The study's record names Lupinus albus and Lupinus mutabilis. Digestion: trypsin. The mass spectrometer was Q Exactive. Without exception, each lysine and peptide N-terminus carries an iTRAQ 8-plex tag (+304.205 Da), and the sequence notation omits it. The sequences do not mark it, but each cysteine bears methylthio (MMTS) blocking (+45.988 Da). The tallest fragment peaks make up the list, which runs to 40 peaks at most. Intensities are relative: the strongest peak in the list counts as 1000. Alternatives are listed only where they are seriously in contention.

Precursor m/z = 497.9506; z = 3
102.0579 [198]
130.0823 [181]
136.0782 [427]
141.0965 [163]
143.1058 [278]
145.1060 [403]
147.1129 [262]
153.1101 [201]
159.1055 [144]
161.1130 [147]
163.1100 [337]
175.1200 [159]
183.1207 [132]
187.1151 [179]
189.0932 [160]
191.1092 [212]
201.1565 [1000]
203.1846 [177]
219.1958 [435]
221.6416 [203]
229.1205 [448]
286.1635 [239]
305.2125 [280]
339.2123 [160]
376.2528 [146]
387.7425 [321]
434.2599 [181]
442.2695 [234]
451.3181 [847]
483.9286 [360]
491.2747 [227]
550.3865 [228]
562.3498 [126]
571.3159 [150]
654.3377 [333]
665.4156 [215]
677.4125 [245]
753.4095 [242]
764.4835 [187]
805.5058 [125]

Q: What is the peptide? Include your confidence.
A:
* HEFPPEK - confident

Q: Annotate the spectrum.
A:
  451.3181 y1
  677.4125 y3
  339.2123 y3^2
  387.7425 y4^2
  442.2695 b1
  221.6416 b1^2
  571.3159 b2
  286.1635 b2^2
  562.3498 y2-H2O
  305.2125 cleaved tag